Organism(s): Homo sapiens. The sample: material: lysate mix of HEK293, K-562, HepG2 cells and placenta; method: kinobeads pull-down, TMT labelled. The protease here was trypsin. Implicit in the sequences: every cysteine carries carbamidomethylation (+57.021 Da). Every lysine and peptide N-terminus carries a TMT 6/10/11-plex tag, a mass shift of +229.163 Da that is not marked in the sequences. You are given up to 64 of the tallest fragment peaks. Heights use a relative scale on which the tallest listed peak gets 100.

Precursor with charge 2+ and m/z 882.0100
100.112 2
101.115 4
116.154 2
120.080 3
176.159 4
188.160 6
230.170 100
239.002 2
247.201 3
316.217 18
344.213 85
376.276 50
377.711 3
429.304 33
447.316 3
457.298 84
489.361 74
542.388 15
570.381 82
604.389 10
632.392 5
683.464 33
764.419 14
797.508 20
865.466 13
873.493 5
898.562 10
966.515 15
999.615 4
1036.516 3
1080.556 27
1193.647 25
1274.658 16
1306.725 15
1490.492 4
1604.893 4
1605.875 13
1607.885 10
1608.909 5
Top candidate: NLLLNTTCDLK
Confidence: possible, 50%
Next best: NLLINTTCDLK (possible, 50%)
Observed mass: 1762.005 Da
Peak annotations (best match):
100.112 2 ?
101.115 4 ?
116.154 2 ?
120.080 3 ?
176.159 4 ?
188.160 6 ?
230.170 100 whole tag
239.002 2 ?
247.201 3 ?
316.217 18 a1+
344.213 85 b1+
376.276 50 y1+
377.711 3 ?
429.304 33 a2+
447.316 3 ?
457.298 84 b2+
489.361 74 y2+
542.388 15 a3+
570.381 82 b3+
604.389 10 y3+
632.392 5 ?
683.464 33 b4+
764.419 14 y4+
797.508 20 b5+
865.466 13 y5+
873.493 5 precursor-NH3++
898.562 10 b6+
966.515 15 y6+
999.615 4 ?
1036.516 3 ?
1080.556 27 y7+
1193.647 25 y8+
1274.658 16 b9+
1306.725 15 y9+
1490.492 4 ?
1604.893 4 ?
1605.875 13 ?
1607.885 10 ?
1608.909 5 ?